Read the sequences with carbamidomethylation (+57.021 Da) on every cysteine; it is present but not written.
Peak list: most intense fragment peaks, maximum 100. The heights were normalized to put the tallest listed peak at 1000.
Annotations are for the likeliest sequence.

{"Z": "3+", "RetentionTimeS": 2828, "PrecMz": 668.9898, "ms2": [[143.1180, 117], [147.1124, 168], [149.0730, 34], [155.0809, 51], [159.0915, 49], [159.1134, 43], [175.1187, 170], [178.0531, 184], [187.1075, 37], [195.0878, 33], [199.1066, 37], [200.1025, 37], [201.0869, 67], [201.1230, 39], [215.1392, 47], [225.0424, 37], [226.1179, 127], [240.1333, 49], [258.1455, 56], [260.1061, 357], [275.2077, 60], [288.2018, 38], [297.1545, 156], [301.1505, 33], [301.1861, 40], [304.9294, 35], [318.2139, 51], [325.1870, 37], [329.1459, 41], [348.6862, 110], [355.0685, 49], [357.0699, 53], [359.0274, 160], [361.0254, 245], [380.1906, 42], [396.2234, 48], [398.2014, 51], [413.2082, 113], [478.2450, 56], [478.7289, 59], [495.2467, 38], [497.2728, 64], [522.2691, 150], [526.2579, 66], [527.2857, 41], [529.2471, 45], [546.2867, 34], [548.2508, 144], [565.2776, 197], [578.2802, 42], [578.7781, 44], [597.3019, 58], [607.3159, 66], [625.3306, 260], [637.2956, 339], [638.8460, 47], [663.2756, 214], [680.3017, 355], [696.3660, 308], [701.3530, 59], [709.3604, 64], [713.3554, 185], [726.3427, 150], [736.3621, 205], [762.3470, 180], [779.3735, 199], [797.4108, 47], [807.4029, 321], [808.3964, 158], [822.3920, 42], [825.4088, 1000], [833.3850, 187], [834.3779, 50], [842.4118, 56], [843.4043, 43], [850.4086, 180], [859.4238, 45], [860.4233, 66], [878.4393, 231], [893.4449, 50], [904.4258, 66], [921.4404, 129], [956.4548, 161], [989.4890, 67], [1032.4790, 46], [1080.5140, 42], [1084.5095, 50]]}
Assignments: 147.1124 y1+; 200.1025 int. QA; 201.0869 int. AE; 226.1179 int. PQ; 260.1061 int. MQ; 297.1545 int. PQA; 301.1505 int. QAT; 301.1861 y2-NH3+; 318.2139 y2+; 325.1870 b3+; 329.1459 int. QAE; 396.2234 b4+; 398.2014 int. PQAT; 478.2450 y3+; 497.2728 b5+; 548.2508 y4-NH3+; 565.2776 y4+; 597.3019 int. PQATQA; 607.3159 b6-H2O+; 625.3306 b6+; 663.2756 y5-NH3+; 680.3017 y5+; 696.3660 b7+; 762.3470 y6-NH3+; 779.3735 y6+; 797.4108 a8+; 807.4029 b8-H2O+; 825.4088 b8+; 833.3850 y7-NH3+; 850.4086 y7+; 904.4258 y8-NH3+; 921.4404 y8+; 956.4548 b9+; 1032.4790 y9-NH3+; 1084.5095 b10+
First choice: VPQATQAEMQAAVDSCK[Carbamyl]K
Estimated probability: 80%
Could also be: PVQATQAEMQAAVDSCK[Carbamyl]K (prob. 10%)
The order of two neighbouring residues is in doubt.

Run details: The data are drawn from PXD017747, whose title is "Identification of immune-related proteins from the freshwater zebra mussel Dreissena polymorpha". In terms of species, the sample is from Dreissena polymorpha. The peptides come from proteins digested with trypsin. Run on Q Exactive HF.